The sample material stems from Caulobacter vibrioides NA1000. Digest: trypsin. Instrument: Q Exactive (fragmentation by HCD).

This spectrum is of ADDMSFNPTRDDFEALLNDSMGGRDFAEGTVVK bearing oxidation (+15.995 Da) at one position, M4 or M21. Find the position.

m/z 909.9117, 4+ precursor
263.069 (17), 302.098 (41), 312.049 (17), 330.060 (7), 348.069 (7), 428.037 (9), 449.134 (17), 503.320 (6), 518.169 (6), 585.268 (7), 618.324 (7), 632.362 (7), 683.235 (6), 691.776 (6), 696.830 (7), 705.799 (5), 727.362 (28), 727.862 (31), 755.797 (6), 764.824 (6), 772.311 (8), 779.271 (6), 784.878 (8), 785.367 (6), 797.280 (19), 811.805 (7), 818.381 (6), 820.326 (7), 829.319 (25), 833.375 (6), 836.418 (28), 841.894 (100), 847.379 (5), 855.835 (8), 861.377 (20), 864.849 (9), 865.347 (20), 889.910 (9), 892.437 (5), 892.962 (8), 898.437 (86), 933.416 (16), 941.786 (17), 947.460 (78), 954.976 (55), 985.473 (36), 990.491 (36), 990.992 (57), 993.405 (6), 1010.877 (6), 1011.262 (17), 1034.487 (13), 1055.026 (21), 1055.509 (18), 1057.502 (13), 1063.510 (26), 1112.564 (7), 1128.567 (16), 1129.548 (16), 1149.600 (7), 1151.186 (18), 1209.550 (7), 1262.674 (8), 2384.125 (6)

M4 fits y16^2 at 841.894, y17^2 at 898.437 and y26^3 at 947.460; the alternative, M21, fails to. site: M4 | peptide: ADDM[Oxidation]SFNPTRDDFEALLNDSMGGRDFAEGTVVK.

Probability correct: 0.99
Ion assignments: y5 503.320, y6 632.362, y12^2 618.324, y14^2 727.362, y15^2 784.878, y16^2 841.894, y17^2 898.437, y18^2 954.976, y19^2 990.491, y20^2 1055.026, y21^2 1128.567, y26^3 947.460, y27^3 985.473, y28^3 1034.487, y29^3 1063.510, b3 302.098, b4 449.134, b6 683.235, b7 797.280, b14^2 829.319, b15^2 864.849, y16-NH3^2 833.375, y17-NH3^2 889.910, b7-H2O 779.271, b13-H2O^2 755.797, b14-H2O^2 820.326, b15-H2O^2 855.835, int DM[Oxidation] 263.069, int PTRDD 585.268, y14^2 13C 727.862, y19^2 13C 990.992